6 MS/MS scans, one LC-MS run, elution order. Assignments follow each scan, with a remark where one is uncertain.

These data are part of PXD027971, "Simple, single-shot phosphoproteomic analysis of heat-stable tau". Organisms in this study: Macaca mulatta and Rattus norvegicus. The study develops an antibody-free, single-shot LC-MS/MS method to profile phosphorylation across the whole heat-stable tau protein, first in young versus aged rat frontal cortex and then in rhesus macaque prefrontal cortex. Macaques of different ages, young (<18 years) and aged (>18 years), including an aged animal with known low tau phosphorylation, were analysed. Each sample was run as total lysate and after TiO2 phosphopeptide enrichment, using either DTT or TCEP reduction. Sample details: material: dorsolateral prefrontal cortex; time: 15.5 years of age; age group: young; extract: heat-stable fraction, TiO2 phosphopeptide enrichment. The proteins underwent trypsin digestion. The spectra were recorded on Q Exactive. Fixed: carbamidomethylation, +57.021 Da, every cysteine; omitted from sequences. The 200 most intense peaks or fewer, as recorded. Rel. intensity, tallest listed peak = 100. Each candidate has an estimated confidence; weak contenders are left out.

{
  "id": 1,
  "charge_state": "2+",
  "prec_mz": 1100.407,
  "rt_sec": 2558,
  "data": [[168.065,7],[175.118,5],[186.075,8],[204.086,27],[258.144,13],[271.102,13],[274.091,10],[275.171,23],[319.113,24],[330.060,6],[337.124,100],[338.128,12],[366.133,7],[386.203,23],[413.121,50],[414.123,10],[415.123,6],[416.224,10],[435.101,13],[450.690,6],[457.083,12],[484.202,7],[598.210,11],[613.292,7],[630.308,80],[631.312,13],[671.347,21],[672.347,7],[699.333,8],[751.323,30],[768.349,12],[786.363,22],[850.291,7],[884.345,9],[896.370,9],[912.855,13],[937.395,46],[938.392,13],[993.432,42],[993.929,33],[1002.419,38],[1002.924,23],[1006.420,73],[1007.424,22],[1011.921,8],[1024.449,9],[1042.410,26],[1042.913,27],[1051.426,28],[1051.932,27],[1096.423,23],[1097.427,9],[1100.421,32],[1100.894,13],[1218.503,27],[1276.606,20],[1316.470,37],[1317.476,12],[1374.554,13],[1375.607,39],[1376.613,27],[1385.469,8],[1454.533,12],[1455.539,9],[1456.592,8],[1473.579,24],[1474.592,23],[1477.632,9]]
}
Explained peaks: y2 +QK (275.17); y5 +PEE (630.31); y7 +SS(+79.97) (884.35); y9 +PD (1096.42); b9 (937.40); b12 +S(+79.97)PD (1316.47); y2-NH3 (258.14); y3-H2O (386.20); y5-NH3 (613.29); y6-H3PO4 (699.33); y7-H3PO4 (786.36); b10-H3PO4 (1006.42); b12-H3PO4 (1218.50); p-H3PO4 2+ (1051.43); internal PEEQ (484.20); y5 isotope (631.31); b9 isotope (938.39); b10-H3PO4 isotope (1007.42); p-H3PO4 2+ isotope (1051.93); y9 isotope (1097.43); b12 isotope (1317.48)
Best candidate: SVYSDRGGDS(+79.97)PDSS(+79.97)PEEQK [85%]
Elemental formula: C82H128N24O43P2
Matched intensity: 37%

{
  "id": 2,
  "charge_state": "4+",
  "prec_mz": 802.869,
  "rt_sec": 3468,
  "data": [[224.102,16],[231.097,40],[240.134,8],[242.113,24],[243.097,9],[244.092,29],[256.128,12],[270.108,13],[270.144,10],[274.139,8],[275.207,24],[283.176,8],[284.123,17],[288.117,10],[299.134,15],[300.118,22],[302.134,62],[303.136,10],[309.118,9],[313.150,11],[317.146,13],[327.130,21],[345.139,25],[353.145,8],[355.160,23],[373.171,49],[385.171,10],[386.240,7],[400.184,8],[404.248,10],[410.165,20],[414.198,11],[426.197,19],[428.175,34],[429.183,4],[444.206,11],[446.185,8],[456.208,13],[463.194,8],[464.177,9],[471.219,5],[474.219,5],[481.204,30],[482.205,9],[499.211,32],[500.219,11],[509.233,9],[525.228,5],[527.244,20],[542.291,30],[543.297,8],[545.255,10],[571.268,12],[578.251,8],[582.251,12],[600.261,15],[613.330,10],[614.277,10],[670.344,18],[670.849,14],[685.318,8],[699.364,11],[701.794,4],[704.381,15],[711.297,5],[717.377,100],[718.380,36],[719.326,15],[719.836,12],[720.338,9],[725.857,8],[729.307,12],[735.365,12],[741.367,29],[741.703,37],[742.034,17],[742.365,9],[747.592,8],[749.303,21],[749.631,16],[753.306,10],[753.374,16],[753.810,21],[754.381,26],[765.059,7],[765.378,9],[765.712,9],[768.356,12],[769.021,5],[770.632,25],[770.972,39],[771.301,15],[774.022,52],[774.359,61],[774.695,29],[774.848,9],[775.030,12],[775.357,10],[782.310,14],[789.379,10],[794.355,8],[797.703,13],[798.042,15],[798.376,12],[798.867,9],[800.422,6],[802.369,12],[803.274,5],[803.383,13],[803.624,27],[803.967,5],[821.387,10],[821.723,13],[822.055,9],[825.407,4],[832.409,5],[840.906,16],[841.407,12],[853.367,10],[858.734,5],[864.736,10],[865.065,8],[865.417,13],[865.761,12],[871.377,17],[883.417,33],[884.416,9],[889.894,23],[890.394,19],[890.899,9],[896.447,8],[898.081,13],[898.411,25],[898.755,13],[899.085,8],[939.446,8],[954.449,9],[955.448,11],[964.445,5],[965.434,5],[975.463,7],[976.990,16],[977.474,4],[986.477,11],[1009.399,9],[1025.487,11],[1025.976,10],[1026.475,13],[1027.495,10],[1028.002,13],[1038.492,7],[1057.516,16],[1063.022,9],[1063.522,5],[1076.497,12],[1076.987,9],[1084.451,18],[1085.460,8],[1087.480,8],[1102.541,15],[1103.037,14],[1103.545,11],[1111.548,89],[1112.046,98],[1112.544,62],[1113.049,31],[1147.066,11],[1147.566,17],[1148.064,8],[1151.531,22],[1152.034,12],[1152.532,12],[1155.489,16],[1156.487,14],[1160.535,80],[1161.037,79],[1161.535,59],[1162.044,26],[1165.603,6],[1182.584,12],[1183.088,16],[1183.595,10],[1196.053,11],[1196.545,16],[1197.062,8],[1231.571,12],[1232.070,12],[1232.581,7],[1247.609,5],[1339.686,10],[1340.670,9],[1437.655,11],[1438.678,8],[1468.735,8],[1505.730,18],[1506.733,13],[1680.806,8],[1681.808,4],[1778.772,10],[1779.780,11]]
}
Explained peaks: y2 +KK (275.21); y3 +E (404.25); y6 +PSE (717.38); y9 +GET(+79.97) (1084.45); y10 +A (1155.49); y10 2+ (578.25); y13 +PGK (1437.66); y13 2+ (719.33); y16 +PDE (1778.77); y16 2+ (889.89); y19 2+ +GSK (1025.98); y20 2+ +T (1076.50); y22 2+ +PA (1160.54); y22 3+ (774.02); y23 2+ +A (1196.05); y23 3+ (797.70); y24 2+ +A (1231.57); y24 3+ (821.39); y26 3+ +TE (898.08); y28 3+ +TA (955.45); b3 +GEG (244.09); b4 +T (345.14); b5 +T (446.19); b22 2+ (1027.50); b22 3+ (685.32); y3-H2O (386.24); y6-H2O (699.36); y7-H3PO4 (800.42); y9-H3PO4 (986.48); y10-H3PO4 (1057.52); y13-H3PO4 (1339.69); y13-H3PO4 2+ (670.34); y14-H3PO4 (1468.74); y14-H2O 2+ (774.85); y16-H3PO4 (1680.81); y16-H3PO4 2+ (840.91); y19-H3PO4 2+ (976.99); y22-H3PO4 2+ (1111.55); y22-H2O 2+ (1151.53); y23-H3PO4 2+ (1147.07); y24-H3PO4 2+ (1182.58); b4-H2O (327.13); b5-H2O (428.18); b6-H2O (499.21); b7-H2O (600.26); b8-H2O (729.31); b10-H2O (871.38); a4 (317.15); internal TE (231.10); internal AAP (240.13); internal TTA-H2O (256.13); internal EGT-H2O (270.11); internal PAT (270.14); internal TTA (274.14); internal PGK (283.18); internal EPG (284.12); internal EGT (288.12); internal ATE (302.13); internal ATEA (373.17); internal PATGS (414.20); internal SEEK (474.22); internal PATGSK (542.29); internal PSEEK (571.27); internal ATE isotope (303.14); b5-H2O isotope (429.18); b6-H2O isotope (500.22); internal PATGSK isotope (543.30); y13-H3PO4 2+ isotope (670.85); y6 isotope (718.38); y22 3+ isotope (774.36); y22 3+ 2nd isotope (774.70); y22 3+ 3rd isotope (775.03); y23 3+ isotope (798.04); y23 3+ 2nd isotope (798.38); y24 3+ isotope (821.72); y24 3+ 2nd isotope (822.06); y16-H3PO4 2+ isotope (841.41); y16 2+ isotope (890.39); y16 2+ 2nd isotope (890.90); y26 3+ isotope (898.41); y19 2+ isotope (1026.48); b22 2+ isotope (1028.00); y9 isotope (1085.46); y22-H3PO4 2+ isotope (1112.05); y22-H3PO4 2+ 2nd isotope (1112.54); y22-H3PO4 2+ 3rd isotope (1113.05); y23-H3PO4 2+ isotope (1147.57); y23-H3PO4 2+ 2nd isotope (1148.06); y22-H2O 2+ isotope (1152.03); y22-H2O 2+ 2nd isotope (1152.53); y10 isotope (1156.49); y22 2+ isotope (1161.04); y22 2+ 2nd isotope (1161.54); y22 2+ 3rd isotope (1162.04); y24-H3PO4 2+ isotope (1183.09); y24-H3PO4 2+ 2nd isotope (1183.60); y23 2+ isotope (1196.55); y24 2+ isotope (1232.07); y24 2+ 2nd isotope (1232.58); y16-H3PO4 isotope (1681.81); y16 isotope (1779.78)
Best candidate: GEGTTATEAAPATGSKPDEPGKAGET(+79.97)PSEEKK [90%]
Elemental formula: C129H211N36O57P
Matched intensity: 63%

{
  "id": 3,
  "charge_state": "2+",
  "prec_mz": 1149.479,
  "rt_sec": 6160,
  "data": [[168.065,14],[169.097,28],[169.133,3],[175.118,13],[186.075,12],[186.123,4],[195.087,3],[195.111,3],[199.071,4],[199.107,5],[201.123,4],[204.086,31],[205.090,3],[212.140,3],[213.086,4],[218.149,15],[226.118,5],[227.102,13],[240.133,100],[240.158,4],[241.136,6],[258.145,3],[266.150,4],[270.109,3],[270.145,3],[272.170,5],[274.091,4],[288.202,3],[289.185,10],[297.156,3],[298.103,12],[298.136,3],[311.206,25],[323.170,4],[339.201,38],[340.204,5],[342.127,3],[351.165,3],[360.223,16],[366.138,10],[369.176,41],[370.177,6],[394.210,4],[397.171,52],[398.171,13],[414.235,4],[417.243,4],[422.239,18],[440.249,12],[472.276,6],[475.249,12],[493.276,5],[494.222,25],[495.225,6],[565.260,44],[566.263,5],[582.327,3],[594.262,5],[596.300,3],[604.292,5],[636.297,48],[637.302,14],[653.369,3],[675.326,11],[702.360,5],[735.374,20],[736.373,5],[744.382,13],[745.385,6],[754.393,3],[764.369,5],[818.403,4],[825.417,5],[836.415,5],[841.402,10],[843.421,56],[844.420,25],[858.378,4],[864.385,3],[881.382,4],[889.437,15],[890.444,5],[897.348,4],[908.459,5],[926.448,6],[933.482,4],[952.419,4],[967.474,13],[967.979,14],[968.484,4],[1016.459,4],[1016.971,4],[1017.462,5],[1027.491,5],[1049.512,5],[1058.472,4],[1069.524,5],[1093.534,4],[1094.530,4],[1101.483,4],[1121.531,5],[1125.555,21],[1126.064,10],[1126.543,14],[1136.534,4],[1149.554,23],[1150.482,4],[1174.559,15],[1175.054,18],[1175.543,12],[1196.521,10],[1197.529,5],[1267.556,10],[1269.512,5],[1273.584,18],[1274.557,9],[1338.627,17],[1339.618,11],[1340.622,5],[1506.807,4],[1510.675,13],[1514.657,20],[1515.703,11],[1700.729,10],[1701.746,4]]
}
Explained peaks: y2 +AK (218.15); y3 +A (289.19); y6 +AED (604.29); y7 +A (675.33); y12 (1196.52); y13 +A (1267.56); b3 +(-17.03)-QAD (298.10); b4 +V (397.17); b5 +P (494.22); b6 +A (565.26); b7 +A (636.30); y2-NH3 (201.12); b9-H3PO4 (818.40); a3 (270.11); a4 (369.18); internal PAA (240.13); internal VPAA (339.20); internal PAA isotope (241.14); internal VPAA isotope (340.20); a4 isotope (370.18); b4 isotope (398.17); b5 isotope (495.23); b6 isotope (566.26); b7 isotope (637.30); y12 isotope (1197.53)
Best candidate: (-17.03)-QADVPAAVT(+79.97)DAAATT(+79.97)PAAEDAAK [65%]; alternatively (-17.03)-QADVPAAVT(+79.97)DAAAT(+79.97)TPAAEDAAK [35%]

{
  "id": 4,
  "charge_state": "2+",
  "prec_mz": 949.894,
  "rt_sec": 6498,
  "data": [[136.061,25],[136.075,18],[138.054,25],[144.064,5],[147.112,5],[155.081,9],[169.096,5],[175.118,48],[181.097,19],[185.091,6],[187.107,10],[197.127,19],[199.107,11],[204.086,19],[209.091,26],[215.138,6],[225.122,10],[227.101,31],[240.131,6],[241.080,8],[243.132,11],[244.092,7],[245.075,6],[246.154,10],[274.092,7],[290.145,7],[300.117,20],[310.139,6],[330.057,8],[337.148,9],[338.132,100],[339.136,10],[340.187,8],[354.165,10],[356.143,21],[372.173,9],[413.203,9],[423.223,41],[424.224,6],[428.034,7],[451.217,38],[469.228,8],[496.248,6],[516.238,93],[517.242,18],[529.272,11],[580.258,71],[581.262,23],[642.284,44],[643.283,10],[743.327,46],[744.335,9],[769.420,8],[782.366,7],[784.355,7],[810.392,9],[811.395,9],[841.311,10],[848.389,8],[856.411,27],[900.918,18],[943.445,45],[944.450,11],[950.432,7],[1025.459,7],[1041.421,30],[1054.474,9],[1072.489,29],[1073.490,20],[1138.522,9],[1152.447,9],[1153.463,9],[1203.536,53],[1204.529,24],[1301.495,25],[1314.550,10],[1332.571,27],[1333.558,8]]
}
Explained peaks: y1 +R (175.12); y2 +D (290.15); y4 +PE (516.24); y7 +TGS(+79.97) (841.31); y9 +SL (1041.42); y11 +ME (1301.50); b2 +EP (227.10); b3 +E (356.14); b4 +L (469.23); y6-H3PO4 (642.28); y7-H3PO4 (743.33); y8-H3PO4 (856.41); y9-H3PO4 (943.45); y10-H3PO4 (1072.49); y10-H2O (1152.45); y11-H3PO4 (1203.54); y12-H3PO4 (1332.57); b2-H2O (209.09); b3-H2O (338.13); b4-H2O (451.22); b5-H2O (580.26); a2 (199.11); internal LT-H2O (197.13); internal LT (215.14); internal EL-H2O (225.12); internal EL (243.13); internal ED (245.08); internal PEL (340.19); internal ELE-H2O (354.17); internal ELE (372.17); b3-H2O isotope (339.14); y4 isotope (517.24); b5-H2O isotope (581.26); y6-H3PO4 isotope (643.28); y7-H3PO4 isotope (744.34); y9-H3PO4 isotope (944.45); y10-H3PO4 isotope (1073.49); y11-H3PO4 isotope (1204.53)
Best candidate: EPELEMESLTGS(+79.97)PEDR [85%]; alternatively EPELEMESLT(+79.97)GSPEDR [10%]
Elemental formula: C74H120N19O35PS
Matched intensity: 70%

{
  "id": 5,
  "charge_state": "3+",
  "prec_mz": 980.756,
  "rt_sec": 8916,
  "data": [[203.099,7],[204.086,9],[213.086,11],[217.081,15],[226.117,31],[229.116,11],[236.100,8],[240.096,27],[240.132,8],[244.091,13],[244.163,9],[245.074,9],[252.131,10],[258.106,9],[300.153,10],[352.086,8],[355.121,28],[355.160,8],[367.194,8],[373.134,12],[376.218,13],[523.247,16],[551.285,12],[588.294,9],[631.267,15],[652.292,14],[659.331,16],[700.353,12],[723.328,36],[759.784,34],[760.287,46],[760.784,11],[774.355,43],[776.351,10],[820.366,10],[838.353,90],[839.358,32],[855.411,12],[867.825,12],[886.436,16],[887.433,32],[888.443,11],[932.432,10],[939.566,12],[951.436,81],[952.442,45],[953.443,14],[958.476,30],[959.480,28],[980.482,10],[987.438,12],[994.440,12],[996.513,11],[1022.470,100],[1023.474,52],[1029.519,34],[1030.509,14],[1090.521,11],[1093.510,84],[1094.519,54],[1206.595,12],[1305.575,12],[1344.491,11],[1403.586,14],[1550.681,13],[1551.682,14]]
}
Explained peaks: y3 +TQK (376.22); y4 +M(+15.99) (523.25); y5 +E (652.29); y6 +A (723.33); y7 +D (838.35); y8 +L (951.44); y9 +A (1022.47); y10 +A (1093.51); y11 +L (1206.60); b2 +SE (217.08); b16 2+ (867.83); y5-CH4SO (588.29); y6-CH4SO (659.33); y7-CH4SO (774.36); y8-CH4SO (887.43); y9-CH4SO (958.48); y10-CH4SO (1029.52); b13-H2O (1344.49); internal PD (213.09); internal DL (229.12); internal EQ-H2O (240.10); internal QD (244.09); internal EQ (258.11); internal DLA (300.15); internal PSS(+79.97) (352.09); internal EQD-H2O (355.12); internal EQD (373.13); y7 isotope (839.36); y8-CH4SO isotope (888.44); y8 isotope (952.44); y8 2nd isotope (953.44); y9-CH4SO isotope (959.48); y9 isotope (1023.47); y10 isotope (1094.52)
Best candidate: SEPSS(+79.97)PDHGSSTIEQDLAALDAEM(+15.99)TQK [50%]; alternatively SEPS(+79.97)SPDHGSSTIEQDLAALDAEM(+15.99)TQK [15%]; alternatively SEPSSPDHGS(+79.97)STIEQDLAALDAEM(+15.99)TQK [10%]; alternatively SEPSSPDHGSS(+79.97)TIEQDLAALDAEM(+15.99)TQK [10%]

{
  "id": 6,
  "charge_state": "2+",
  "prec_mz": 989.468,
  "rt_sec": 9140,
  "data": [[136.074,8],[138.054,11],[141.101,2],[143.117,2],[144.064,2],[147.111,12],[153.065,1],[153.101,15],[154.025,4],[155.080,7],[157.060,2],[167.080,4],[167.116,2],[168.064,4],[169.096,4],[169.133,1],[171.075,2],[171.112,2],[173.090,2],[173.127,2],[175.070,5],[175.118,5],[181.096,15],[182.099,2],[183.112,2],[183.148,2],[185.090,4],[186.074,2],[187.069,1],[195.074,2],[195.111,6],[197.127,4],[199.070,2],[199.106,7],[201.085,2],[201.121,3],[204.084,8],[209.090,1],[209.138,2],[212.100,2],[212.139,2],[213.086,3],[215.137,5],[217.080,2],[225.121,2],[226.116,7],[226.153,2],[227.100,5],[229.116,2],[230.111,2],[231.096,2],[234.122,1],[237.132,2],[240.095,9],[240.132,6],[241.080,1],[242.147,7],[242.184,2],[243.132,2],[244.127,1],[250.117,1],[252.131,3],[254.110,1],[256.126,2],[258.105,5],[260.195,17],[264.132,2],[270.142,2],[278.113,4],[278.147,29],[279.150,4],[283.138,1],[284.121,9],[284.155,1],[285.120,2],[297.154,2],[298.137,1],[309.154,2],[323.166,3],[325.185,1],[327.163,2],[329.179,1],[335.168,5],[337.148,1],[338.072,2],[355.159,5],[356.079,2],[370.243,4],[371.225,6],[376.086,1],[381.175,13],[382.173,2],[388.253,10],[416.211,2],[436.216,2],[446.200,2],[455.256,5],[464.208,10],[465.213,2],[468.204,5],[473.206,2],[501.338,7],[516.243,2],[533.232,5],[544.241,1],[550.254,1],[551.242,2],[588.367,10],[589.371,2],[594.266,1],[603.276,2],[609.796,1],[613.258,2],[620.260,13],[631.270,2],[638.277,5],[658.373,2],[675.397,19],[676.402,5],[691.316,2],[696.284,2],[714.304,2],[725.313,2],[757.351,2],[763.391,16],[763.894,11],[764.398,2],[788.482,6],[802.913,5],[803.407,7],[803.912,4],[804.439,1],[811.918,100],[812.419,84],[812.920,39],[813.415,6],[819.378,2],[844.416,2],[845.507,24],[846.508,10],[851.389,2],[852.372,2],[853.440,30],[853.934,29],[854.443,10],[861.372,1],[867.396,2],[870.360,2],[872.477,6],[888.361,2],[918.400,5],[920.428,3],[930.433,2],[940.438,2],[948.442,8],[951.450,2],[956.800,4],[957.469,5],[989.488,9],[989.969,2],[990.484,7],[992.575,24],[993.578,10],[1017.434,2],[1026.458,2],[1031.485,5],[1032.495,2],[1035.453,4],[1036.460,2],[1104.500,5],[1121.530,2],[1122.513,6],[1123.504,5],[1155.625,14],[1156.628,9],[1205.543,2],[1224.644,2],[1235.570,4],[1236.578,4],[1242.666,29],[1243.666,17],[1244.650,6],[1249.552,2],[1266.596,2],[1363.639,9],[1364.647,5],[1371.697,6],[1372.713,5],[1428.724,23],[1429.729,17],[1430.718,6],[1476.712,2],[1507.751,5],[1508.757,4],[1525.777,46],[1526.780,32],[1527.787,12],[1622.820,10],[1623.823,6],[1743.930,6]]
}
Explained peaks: y1 +K (147.11); y2 +L (260.20); y3 +Q (388.25); y4 +L (501.34); y5 +S (588.37); y6 +S (675.40); y7 +L (788.48); y8 +G (845.51); y9 +F (992.58); y10 +Y (1155.63); y11 +S (1242.67); y12 +E (1371.70); y13 +G (1428.72); y14 +P (1525.78); y14 2+ (763.39); y15 +P (1622.82); y15 2+ (811.92); b2 +SS (175.07); b3 +T(+79.97) (356.08); y2-H2O (242.18); y3-H2O (370.24); y3-NH3 (371.23); y6-NH3 (658.37); y11-H2O (1224.64); y14-H2O (1507.75); y15-H2O 2+ (802.91); y15-NH3 2+ (803.41); y16-H3PO4 2+ (853.44); b2-H2O (157.06); b3-H3PO4 (258.11); b3-H2O (338.07); b4-H3PO4 (355.16); b7-H3PO4 (638.28); b8-H3PO4 (725.31); b9-H3PO4 (888.36); b12-H3PO4 (1205.54); internal GL-CO (143.12); internal PG (155.08); internal PP-CO (167.12); internal GL (171.11); internal LS-CO (173.13); internal LS-H2O (183.11); internal GE (187.07); internal PP (195.11); internal ES-H2O (199.07); internal LS (201.12); internal ES (217.08); internal LQ (242.15); internal PPG (252.13); internal PGE (284.12); internal SLQ (329.18); internal PPGE (381.18); internal SSLQ (416.21); internal PPGES (468.20); internal PPGESY (631.27); immonium Y (136.07); y5 isotope (589.37); y6 isotope (676.40); y14 2+ isotope (763.89); y14 2+ 2nd isotope (764.40); y15-NH3 2+ isotope (803.91); y15 2+ isotope (812.42); y15 2+ 2nd isotope (812.92); y15 2+ 3rd isotope (813.42); y8 isotope (846.51); y16-H3PO4 2+ isotope (853.93); y16-H3PO4 2+ 2nd isotope (854.44); y9 isotope (993.58); y10 isotope (1156.63); y11 isotope (1243.67); y13 isotope (1429.73); y14-H2O isotope (1508.76); y14 isotope (1526.78); y14 2nd isotope (1527.79); y15 isotope (1623.82)
Best candidate: SST(+79.97)PPGESYFGLSSLQLK [95%]
Elemental formula: C85H133N20O32P
Matched intensity: 65%